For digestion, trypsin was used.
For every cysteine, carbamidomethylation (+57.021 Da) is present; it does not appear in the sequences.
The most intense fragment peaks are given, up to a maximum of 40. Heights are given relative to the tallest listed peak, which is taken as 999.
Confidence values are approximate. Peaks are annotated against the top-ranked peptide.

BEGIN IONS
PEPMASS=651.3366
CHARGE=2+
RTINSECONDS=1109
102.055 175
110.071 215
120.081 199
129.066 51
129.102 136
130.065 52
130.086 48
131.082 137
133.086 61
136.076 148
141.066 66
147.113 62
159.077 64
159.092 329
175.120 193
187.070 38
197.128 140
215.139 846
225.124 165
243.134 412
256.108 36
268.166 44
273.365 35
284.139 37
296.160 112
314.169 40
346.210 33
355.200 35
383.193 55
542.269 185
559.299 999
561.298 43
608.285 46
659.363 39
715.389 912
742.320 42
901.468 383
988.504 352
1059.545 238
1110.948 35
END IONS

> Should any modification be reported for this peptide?
No modification to report.

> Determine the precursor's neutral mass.
1300.659 Da, where the mass equals 2 times (m/z − 1.00728).

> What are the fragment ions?
175.12	y1
559.30	y4
715.39	y6
901.47	y7
988.50	y8
1059.55	y9
243.13	b2
314.17	b3
542.27	y4-17
225.12	b2-18
296.16	b3-18
383.19	b4-18
102.06	a1
215.14	a2
131.08	int(AS-28)
141.07	int(AS-18)
159.08	int(AS)
197.13	int(VP)
284.14	int(PW)
159.09	W immonium

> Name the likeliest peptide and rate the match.
1. ELASWGVPWTR - 0.99

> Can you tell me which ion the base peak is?
m/z 559.299 is labelled y4, which refers to the last 4 residues (PWTR), charge 1+.

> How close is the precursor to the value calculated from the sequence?
Since the calculated m/z is 651.3355, the error works out to +1.7 ppm.

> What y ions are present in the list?
y1, y4, y6, y7, y8 and y9.